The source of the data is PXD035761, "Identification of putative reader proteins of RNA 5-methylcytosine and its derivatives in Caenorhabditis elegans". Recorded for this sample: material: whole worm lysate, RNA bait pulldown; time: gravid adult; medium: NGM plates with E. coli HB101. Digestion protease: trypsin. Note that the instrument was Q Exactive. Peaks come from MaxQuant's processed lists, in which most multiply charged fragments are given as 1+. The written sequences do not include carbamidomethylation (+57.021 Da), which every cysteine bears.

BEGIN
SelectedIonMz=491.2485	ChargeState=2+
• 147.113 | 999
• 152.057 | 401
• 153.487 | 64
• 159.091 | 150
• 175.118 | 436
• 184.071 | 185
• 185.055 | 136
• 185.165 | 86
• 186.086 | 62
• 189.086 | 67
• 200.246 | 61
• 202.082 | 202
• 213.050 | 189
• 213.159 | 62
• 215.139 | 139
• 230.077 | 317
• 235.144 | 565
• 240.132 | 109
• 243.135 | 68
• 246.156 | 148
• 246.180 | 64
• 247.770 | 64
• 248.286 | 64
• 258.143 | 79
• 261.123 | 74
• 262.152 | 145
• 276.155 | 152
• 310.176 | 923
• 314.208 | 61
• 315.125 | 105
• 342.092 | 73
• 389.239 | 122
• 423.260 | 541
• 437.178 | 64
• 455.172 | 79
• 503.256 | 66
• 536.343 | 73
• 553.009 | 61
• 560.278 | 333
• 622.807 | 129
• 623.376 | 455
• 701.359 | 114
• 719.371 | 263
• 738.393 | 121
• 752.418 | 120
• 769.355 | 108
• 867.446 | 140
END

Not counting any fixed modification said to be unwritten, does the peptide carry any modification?
No modifications to list.

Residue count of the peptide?
Residues: 8.

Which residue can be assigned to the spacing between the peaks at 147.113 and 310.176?
Spacing 163.063 -> tyrosine (Y), residue mass 163.063.

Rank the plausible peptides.
NDESLLYK
Confidence in the match: 0.99
Lower-ranked matches: none

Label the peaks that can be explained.
147.11 = y_1, 310.18 = y_2, 423.26 = y_3, 623.38 = y_5, 230.08 = b_2, 202.08 = a_2, 213.05 = b_2-NH3, 867.45 = y_7, 752.42 = y_6, 342.09 = b_3-NH3, 536.34 = y_4, 314.21 = internal SLL

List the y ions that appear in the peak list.
y1, y2, y3, y4, y5, y6 and y7.

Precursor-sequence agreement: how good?
By calculation the m/z is 491.2480, which means an error of +1.0 ppm.

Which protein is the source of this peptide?
Chromodomain-helicase-DNA-binding protein 1 (chd-1, O17909), residues 545 to 552.

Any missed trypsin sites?
None.